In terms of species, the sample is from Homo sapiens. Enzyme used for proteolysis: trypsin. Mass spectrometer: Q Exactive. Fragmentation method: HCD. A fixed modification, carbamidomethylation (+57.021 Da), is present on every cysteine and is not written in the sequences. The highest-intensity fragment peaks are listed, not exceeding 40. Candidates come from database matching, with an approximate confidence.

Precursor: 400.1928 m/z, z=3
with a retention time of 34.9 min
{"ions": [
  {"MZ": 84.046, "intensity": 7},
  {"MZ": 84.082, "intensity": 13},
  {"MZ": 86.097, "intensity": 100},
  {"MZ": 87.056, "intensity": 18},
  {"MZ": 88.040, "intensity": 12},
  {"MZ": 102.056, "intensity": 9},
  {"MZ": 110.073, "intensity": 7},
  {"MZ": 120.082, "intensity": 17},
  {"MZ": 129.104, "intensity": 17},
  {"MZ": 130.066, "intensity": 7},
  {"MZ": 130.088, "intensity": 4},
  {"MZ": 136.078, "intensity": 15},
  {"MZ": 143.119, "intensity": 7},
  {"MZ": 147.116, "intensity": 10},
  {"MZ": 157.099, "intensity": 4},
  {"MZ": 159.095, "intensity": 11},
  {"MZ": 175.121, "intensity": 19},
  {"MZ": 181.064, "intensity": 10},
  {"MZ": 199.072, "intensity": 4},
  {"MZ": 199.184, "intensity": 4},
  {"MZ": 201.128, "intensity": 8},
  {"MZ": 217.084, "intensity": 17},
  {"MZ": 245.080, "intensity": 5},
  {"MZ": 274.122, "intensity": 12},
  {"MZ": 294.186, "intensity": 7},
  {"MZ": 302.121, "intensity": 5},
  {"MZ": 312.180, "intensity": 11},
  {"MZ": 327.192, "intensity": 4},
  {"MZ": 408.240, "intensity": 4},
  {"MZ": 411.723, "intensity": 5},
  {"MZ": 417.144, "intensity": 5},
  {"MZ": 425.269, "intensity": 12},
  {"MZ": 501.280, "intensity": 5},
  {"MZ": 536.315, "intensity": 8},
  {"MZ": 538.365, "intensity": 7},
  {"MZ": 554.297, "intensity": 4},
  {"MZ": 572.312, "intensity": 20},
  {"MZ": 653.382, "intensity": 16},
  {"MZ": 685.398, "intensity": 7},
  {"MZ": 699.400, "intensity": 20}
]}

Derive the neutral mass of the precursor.
Computed: 1197.557 Da. Method: (m/z − 1.00728) × 3.

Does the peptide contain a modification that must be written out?
No, none.

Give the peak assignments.
y1 (175.121), y2 (312.180), y3 (425.269), y5 (653.382), y5++ (327.192), b2 (245.080), y3-NH3 (408.240), y6-NH3++ (411.723), a1 (88.040), a2 (217.084), int. DWD (417.144), imm(E-H2O) (84.046), imm(L/I) (86.097), imm(E) (102.056), imm(H) (110.073), imm(W) (159.095)

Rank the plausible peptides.
DEDWDIIHR
Reliability: almost certain
Other contenders: none

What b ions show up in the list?
b2.

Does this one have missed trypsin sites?
None were missed.